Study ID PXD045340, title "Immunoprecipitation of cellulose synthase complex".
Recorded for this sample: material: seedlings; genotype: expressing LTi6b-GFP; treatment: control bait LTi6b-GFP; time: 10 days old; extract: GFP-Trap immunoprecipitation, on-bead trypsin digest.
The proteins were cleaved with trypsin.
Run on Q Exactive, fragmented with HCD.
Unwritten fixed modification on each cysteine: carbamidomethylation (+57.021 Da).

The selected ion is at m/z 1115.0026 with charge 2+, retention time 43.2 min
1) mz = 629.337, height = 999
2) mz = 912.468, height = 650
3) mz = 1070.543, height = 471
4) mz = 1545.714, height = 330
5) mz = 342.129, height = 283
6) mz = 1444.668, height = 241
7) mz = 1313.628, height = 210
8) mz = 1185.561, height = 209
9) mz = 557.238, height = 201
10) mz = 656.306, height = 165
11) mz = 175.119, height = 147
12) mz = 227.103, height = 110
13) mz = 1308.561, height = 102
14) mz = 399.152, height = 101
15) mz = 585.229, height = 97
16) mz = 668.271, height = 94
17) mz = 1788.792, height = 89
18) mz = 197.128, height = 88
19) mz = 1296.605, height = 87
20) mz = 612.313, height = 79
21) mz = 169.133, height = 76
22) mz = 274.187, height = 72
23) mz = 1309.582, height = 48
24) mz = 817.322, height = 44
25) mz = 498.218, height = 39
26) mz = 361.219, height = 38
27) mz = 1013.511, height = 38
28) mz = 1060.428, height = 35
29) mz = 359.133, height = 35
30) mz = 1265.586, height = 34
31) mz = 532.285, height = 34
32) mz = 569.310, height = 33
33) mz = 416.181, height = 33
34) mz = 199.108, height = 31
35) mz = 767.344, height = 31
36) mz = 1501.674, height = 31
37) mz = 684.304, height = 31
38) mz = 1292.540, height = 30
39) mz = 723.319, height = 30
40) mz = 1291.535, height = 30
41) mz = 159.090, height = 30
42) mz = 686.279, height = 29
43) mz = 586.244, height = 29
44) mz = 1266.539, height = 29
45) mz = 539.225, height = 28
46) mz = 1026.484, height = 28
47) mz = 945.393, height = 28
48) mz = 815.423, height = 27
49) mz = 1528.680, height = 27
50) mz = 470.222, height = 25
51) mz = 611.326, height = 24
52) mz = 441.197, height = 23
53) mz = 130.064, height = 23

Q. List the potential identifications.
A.
1. VPEDGWTMQDGTPWPGNSVR (confidence 0.99)

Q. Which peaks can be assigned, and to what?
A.
* 159.090 = imm W
* 169.133 = a2
* 175.119 = y1
* 197.128 = b2
* 199.108 = internal TP
* 227.103 = internal PE
* 274.187 = y2
* 342.129 = internal PED
* 359.133 = internal DGW
* 361.219 = y3
* 399.152 = internal PEDG
* 441.197 = b4
* 470.222 = a5
* 498.218 = b5
* 532.285 = y5
* 585.229 = internal PEDGW
* 611.326 = y6-H2O
* 612.313 = y6-NH3
* 629.337 = y6
* 656.306 = a6
* 684.304 = b6
* 686.279 = internal PEDGWT
* 767.344 = b7-H2O
* 815.423 = y7
* 912.468 = y8
* 1013.511 = y9
* 1070.543 = y10
* 1185.561 = y11
* 1296.605 = y12-NH3
* 1313.628 = y12
* 1444.668 = y13
* 1528.680 = y14-NH3
* 1545.714 = y14
* 1788.792 = y16